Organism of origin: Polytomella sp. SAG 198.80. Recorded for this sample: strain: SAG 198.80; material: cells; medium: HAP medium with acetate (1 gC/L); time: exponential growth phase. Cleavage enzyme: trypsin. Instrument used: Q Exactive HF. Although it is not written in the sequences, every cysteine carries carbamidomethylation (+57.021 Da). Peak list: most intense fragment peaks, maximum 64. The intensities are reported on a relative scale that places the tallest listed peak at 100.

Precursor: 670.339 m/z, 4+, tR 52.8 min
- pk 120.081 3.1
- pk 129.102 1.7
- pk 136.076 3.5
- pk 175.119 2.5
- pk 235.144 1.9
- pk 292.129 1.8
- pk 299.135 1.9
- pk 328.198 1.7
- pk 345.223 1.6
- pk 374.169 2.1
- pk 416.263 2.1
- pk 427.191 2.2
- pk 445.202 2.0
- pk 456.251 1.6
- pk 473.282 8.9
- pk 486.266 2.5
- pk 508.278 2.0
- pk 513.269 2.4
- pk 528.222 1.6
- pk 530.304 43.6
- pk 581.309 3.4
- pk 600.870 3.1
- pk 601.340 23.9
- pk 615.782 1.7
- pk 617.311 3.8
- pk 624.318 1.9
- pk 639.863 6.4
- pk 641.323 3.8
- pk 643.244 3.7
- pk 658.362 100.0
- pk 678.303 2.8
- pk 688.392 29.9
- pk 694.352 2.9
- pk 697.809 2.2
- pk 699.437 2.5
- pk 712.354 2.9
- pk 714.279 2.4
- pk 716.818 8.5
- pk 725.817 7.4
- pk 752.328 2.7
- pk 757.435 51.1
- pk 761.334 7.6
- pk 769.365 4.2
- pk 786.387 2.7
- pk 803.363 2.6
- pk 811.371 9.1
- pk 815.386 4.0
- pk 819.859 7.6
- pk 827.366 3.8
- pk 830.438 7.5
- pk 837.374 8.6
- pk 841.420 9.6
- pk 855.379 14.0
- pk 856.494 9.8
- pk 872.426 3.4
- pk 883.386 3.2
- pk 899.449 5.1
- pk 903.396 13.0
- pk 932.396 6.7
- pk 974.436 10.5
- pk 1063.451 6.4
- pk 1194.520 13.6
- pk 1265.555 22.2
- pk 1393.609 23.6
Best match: STQGAYQFIDHQFDAIVVGAGGAGLR [99%]
Formula: C119H180N34O37
Matched intensity: 55%
Source protein: Succinate dehydrogenase [ubiquinone] flavoprotein subunit, mitochondrial (PPAR00522_LOCUS1263, A0A7S0UQ10)
Precursor neutral mass: 2677.327 Da
Peptide ends: one end was not made by the enzyme
Residues whose order the peaks leave open: S1-G4, Y6-F8, I9-D14, G24-L25
Ions assigned: y1 = 175.119, y3 = 345.223, y4 = 416.263, y5 = 473.282, y6 = 530.304, y7 = 601.340, y8 = 658.362, y9 = 757.435, y10 = 856.494, b4 = 374.169, b5 = 445.202, b8 = 883.386, b14++ = 819.859, b15++ = 855.379, y3-NH3 = 328.198, y5-NH3 = 456.251, y6-NH3 = 513.269, b3-H2O = 299.135, b5-H2O = 427.191, b11-H2O++ = 615.782, b16-NH3++ = 903.396, YQ internal = 292.129, DHQF internal = 528.222, imm(F) = 120.081, imm(Y) = 136.076